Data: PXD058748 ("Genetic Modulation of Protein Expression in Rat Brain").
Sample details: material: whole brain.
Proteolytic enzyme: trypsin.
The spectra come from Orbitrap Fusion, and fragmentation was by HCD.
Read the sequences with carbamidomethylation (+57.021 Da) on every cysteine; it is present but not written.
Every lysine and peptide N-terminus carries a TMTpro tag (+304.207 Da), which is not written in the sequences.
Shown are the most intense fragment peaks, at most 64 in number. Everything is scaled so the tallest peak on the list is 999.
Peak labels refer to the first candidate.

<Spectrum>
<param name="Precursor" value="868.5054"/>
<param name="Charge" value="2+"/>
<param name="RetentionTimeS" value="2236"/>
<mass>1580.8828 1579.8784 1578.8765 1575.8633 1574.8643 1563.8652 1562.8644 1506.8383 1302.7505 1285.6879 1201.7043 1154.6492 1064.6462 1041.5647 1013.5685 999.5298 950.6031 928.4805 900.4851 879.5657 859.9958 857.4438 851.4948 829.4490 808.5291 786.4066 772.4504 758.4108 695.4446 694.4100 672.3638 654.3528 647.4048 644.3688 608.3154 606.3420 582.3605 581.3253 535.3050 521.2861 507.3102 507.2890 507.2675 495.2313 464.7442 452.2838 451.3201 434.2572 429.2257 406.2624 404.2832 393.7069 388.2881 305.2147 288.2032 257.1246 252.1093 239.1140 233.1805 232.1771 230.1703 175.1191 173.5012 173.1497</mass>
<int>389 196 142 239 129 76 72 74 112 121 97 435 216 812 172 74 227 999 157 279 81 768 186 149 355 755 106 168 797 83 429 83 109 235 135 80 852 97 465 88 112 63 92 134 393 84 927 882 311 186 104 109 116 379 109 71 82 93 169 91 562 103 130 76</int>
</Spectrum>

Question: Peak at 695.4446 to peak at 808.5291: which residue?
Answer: They sit 113.0845 apart, and that matches leucine or isoleucine (L/I) (residue mass 113.0841).

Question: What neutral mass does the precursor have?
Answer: First m/z − 1.00728, then × 2: 1734.996 Da.

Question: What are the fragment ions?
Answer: 451.3201 [y1]; 582.3605 [y2]; 695.4446 [y3]; 808.5291 [y4]; 879.5657 [y5]; 950.6031 [y6]; 1064.6462 [y7]; 1201.7043 [y8]; 1302.7505 [y9]; 434.2572 [b1]; 535.3050 [b2]; 672.3638 [b3]; 786.4066 [b4]; 857.4438 [b5]; 429.2257 [b5^2]; 928.4805 [b6]; 464.7442 [b6^2]; 1041.5647 [b7]; 521.2861 [b7^2]; 1154.6492 [b8]; 1285.6879 [b9]; 654.3528 [b3-18]; 406.2624 [a1]; 507.3102 [a2]; 644.3688 [a3]; 758.4108 [a4]; 829.4490 [a5]; 900.4851 [a6]; 1013.5685 [a7]; 859.9958 [precursor-17^2]; 239.1140 [internal TH]; 252.1093 [internal HN]; 257.1246 [internal NAA]; 305.2147 [tag ion]

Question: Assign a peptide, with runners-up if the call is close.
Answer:
1. ETHNAAIIMK (confidence 99%)

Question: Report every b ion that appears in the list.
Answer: b1, b2, b3, b4, b5, b6, b7, b8 and b9.